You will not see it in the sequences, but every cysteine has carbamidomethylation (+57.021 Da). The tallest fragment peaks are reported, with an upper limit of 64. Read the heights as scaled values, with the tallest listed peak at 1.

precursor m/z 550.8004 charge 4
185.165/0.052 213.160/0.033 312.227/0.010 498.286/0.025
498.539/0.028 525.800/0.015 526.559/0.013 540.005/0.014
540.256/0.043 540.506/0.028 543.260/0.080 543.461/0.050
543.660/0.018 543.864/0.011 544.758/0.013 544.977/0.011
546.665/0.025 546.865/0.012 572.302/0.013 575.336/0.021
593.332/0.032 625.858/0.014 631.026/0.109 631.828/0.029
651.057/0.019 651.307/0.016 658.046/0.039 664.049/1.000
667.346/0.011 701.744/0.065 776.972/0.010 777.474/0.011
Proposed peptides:
* RVVAAALGEAGADADPKAAKRY | 0.60
* QGRFAGLRLLPGGGAAAGPVGFM | 0.05
Neutral mass: 2199.172 Da
Fragment annotation for the leading candidate: 631.83 [y12++], 667.35 [y13++], 498.29 [b11++]

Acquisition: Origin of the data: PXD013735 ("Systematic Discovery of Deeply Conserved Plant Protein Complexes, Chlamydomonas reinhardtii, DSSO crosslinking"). The sample is from Chlamydomonas reinhardtii. Recorded for this sample: run type: fraction series; strain: UTEX 90; material: whole-cell native extract; treatment: DSSO crosslinking (0.5 mM, 1 hour); extract: size exclusion chromatography fraction of native extract; fraction: SEC fraction 15. Digestion: chymotrypsin. Spectra were acquired by CID fragmentation; the instrument was Orbitrap Fusion Lumos.